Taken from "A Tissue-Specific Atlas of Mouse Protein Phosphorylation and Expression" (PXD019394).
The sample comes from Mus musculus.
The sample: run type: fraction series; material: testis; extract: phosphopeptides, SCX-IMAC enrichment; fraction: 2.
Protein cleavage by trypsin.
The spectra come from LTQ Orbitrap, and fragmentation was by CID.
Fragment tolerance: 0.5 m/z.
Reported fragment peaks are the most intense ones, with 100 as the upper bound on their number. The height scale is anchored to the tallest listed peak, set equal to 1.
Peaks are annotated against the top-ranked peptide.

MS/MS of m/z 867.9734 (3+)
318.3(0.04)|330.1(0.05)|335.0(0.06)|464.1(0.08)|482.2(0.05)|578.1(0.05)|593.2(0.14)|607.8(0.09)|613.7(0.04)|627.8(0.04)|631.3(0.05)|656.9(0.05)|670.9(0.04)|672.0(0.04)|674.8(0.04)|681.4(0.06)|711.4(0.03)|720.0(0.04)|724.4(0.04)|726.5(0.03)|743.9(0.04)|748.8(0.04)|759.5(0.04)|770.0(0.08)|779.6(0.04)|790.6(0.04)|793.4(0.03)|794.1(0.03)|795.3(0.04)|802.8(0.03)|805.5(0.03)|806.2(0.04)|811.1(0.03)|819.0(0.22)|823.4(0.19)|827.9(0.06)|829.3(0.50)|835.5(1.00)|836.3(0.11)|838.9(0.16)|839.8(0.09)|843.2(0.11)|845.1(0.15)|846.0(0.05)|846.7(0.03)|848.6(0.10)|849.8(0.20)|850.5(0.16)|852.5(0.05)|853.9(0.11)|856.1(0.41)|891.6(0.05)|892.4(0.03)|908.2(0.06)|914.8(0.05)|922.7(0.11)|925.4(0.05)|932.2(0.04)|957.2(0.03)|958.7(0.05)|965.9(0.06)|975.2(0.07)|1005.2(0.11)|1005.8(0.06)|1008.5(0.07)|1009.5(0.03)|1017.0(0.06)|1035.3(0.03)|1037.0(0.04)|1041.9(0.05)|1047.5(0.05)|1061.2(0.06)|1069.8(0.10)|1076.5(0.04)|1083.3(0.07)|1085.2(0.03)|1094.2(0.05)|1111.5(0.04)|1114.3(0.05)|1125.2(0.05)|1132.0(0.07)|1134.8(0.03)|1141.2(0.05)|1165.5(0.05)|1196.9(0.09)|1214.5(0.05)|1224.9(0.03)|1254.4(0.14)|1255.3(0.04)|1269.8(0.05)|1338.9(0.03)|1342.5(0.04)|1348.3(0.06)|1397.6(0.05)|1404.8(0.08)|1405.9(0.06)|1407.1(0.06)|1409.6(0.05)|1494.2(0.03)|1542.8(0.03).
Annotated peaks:
y2 +C(+57.02)R 335.0
y3 +E 464.1
y4 +E 593.2
y11 1348.3
y11++ 674.8
y14++ +PC(+57.02)A 838.9
y15++ +S(+79.97) 922.7
y16++ +S 965.9
b12 1254.4
b16++ 829.3
b20++ 1069.8
y9-H2O 1114.3
b10-H3PO4 925.4
b19++ or b10-H2O 1005.2
prec-H3PO4+++ 835.5
b12 M+1 1255.3
Possible identities: {"SPTPSTTSS(+79.97)PC(+57.02)ASEADS(+79.97)GEEEC(+57.02)R": "95%"}
PTMs: phosphorylation on S9, carbamidomethylation on C11, phosphorylation on S17 and carbamidomethylation on C22
Theoretical neutral mass: 2600.8921 Da
Explained intensity: 34%
Backbone bonds with an ion: 8 of 22
Measured neutral mass: 2600.898 Da
Order taken from the database: S1-T7, P10-A12, S13-D16, S17-E19, C22-R23